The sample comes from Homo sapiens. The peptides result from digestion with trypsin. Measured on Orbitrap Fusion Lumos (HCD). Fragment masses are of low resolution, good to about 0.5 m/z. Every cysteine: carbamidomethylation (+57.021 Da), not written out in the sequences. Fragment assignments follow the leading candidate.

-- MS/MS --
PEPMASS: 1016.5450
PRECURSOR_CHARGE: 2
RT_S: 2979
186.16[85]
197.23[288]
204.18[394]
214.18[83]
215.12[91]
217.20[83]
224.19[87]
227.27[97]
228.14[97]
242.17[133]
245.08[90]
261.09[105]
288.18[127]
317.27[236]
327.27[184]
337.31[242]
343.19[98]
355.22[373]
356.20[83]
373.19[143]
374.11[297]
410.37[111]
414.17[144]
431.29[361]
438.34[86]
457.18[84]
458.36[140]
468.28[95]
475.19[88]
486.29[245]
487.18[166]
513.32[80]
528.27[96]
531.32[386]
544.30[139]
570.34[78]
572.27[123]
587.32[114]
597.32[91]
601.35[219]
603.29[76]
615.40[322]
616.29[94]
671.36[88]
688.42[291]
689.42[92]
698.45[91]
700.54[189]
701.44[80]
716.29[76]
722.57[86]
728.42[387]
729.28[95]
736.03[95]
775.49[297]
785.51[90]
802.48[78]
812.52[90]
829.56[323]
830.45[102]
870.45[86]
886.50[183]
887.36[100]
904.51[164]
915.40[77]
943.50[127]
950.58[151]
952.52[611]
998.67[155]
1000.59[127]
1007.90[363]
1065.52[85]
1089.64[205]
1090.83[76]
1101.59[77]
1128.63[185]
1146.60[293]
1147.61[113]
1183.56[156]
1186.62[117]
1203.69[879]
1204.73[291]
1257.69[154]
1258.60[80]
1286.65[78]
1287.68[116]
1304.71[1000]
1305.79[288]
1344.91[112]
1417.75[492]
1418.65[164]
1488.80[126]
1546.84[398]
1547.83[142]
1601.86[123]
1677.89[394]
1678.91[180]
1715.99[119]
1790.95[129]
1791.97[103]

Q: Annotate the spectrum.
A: y2 +GK at 204.18, y3 +L at 317.27, y4 +N at 431.29, y5 +L at 544.30, y6 +G at 601.35, y7 +S at 688.42, y8 +S at 775.49, y9 +E at 904.51, y11 +GQ at 1089.64, y12 +G at 1146.60, y13 +G at 1203.69, y14 +T at 1304.71, y15 +L at 1417.75, y16 +E at 1546.84, y17 +M at 1677.89, y18 +I at 1790.95, y19(2+) +L at 952.52, b2 +KL at 242.17, b3 +I at 355.22, b4 +M at 486.29, b5 +E at 615.40, b6 +L at 728.42, b7 +T at 829.56, b8 +G at 886.50, b10 +GG at 1000.59, b11 +Q at 1128.63, b12 +E at 1257.69, b14(2+) +SS at 716.29, b15 +G at 1488.80, b16 +L at 1601.86, b17 +N at 1715.99, y2-H2O at 186.16, y13-NH3 at 1186.62, y14-H2O at 1286.65, y14-NH3 at 1287.68, b2-H2O at 224.19, b3-H2O at 337.31, b4-H2O at 468.28, b5-H2O at 597.32, b7-NH3 at 812.52, a2 at 214.18, a3 at 327.27, a4 at 458.36, a5 at 587.32, a6 or y15-H2O(2+) at 700.54, prec-H2O(2+) at 1007.90, b3 iso1 at 356.20, b5 iso1 at 616.29, y7 iso1 at 689.42, b6 iso1 at 729.28, b7 iso1 at 830.45, b8 iso1 at 887.36, y11 iso1 at 1090.83, y12 iso1 at 1147.61, y13 iso1 at 1204.73, b12 iso1 at 1258.60, y14 iso1 at 1305.79, y15 iso1 at 1418.65, y16 iso1 at 1547.83, y17 iso1 at 1678.91, y18 iso1 at 1791.97

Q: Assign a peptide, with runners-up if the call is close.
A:
1) KLIMELTGGGQESSGLNLGK (99%)

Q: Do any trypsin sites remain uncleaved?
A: 1, C-terminal to K1.

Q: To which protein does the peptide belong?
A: Myozenin-1 (MYOZ1, Q9NP98), residues 17 to 36.